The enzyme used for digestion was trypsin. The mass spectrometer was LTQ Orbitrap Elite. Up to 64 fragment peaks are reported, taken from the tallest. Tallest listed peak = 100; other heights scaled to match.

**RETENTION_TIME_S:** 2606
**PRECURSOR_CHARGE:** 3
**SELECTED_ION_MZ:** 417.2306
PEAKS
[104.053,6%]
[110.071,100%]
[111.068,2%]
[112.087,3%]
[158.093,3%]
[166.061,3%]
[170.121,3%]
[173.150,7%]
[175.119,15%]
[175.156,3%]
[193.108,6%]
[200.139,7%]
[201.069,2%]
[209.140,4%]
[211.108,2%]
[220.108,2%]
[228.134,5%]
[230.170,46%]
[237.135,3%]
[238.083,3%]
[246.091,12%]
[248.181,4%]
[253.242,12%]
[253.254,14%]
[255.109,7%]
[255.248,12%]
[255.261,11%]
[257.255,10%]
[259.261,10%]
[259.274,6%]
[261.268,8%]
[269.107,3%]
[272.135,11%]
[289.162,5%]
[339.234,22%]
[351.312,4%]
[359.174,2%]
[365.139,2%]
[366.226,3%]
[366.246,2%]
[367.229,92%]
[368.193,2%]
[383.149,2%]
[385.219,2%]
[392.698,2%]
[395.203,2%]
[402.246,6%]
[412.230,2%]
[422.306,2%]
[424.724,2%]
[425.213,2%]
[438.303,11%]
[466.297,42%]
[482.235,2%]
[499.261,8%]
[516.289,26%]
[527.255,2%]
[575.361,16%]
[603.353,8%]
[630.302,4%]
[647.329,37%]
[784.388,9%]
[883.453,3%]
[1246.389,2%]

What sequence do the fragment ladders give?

A neutral mass of 1248.670 Da follows from the precursor at m/z 417.2306 with charge 3+.

From the C-terminus, the y series, with water plus one proton (19.018) as its origin:
y1 175.119: +156.101 = R
y2 289.162: +114.043 = N
y3 402.246: +113.084 = L/I
y4 516.289: +114.043 = N
y5 647.329: +131.040 = M
y6 784.388: +137.059 = H
y7 883.453: +99.065 = V
What remains between the final y ion and the whole peptide (MH+)? 366.22 = H with the terminal +229.16

Beginning at a proton (1.007), read the b ions from the N-terminus:
b1 367.229: +366.222 = H with the terminal +229.16
b2 466.297: +99.068 = V
b3 603.353: +137.056 = H

The peptide (tmt)-HVHMNLNR is the match, with a theoretical mass of 1248.671 Da. The masses do not tell L from I, so that choice is not read from the ladders.

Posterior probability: 99%
Ions assigned: y1 175.12, y2 289.16, y3 402.25, y4 516.29, y5 647.33, y6 784.39, y6^2 392.70, y7 883.45, b1 367.23, b2 466.30, b3 603.35, b5^2 424.72, y1-NH3 158.09, y2-NH3 272.14, y3-NH3 385.22, y4-NH3 499.26, y5-NH3 630.30, a1 339.23, a2 438.30, a3 575.36, int(NL-CO) 200.14, int(VH-CO) 209.14, int(NL) 228.13, int(VH) 237.14, int(MN) 246.09, int(HM) 269.11, int(MNL) 359.17, int(HMN) 383.15, immonium M 104.05, immonium H 110.07, immonium R-NH3 112.09, whole tag 230.17